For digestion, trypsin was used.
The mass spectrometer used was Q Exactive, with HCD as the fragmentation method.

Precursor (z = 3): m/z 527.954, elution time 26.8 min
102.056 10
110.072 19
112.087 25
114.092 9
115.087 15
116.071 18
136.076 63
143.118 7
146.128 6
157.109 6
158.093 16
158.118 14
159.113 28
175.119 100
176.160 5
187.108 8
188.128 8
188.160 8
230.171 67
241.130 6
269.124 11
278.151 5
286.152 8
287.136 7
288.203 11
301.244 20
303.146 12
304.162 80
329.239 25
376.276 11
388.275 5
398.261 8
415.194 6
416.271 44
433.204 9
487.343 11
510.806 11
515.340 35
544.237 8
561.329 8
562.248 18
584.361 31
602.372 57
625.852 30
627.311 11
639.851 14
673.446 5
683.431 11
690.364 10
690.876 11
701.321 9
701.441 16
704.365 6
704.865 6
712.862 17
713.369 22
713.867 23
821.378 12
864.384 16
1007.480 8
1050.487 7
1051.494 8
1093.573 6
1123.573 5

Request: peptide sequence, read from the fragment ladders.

Given a precursor m/z of 527.954 and a charge of 3+, the neutral mass equals 1580.840 Da.

Here is the y series, read from the C-terminus and starting from water plus a proton (19.018):
y1 175.119: +156.101 = R
y2 304.162: +129.043 = E
y3 433.204: +129.042 = E
y4 562.248: +129.044 = E
Step from the last y ion to MH+: 1019.60 = a gap, left open

b series, N-terminal residue first, counted from a proton (1.007):
b1 329.239: +328.232 = V with the terminal +229.16
b2 416.271: +87.032 = S
b3 515.340: +99.069 = V
b4 602.372: +87.032 = S
b5 701.441: +99.069 = V

The complement of y 562.248 lies 319.17 from b 701.441: possibly R + Y (order not shown)

Partial sequence: [+229.1629]-VSVSV<gap 319.17>EEER.

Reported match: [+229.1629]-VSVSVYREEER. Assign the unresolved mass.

The gap of 319.17 is YR, calculated 319.164.
Its calculated mass is 1580.836 Da, and the precursor gives 1580.840.

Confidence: 0.99
Ions assigned: {"175.119": "y1", "304.162": "y2", "230.171": "cleaved tag", "136.076": "imm Y", "602.372": "b4", "416.271": "b2", "515.340": "b3", "584.361": "b4-H2O", "159.113": "int(SV-CO)", "329.239": "b1", "112.087": "imm R-NH3", "301.244": "a1", "562.248": "y4", "864.384": "y6-NH3", "158.093": "y1-NH3", "701.441": "b5", "639.851": "b9^2", "683.431": "b5-H2O", "487.343": "a3", "510.806": "b7^2", "627.311": "y10^2", "102.056": "imm E", "701.321": "y5-NH3", "433.204": "y3", "398.261": "b2-H2O", "187.108": "int(SV)", "544.237": "y4-H2O", "286.152": "y2-H2O", "1051.494": "y8-NH3 isotope", "287.136": "y2-NH3", "1050.487": "y8-NH3", "157.109": "y1-H2O", "704.865": "b10^2 isotope", "704.365": "b10^2", "415.194": "y3-H2O", "388.275": "a2", "673.446": "a5"}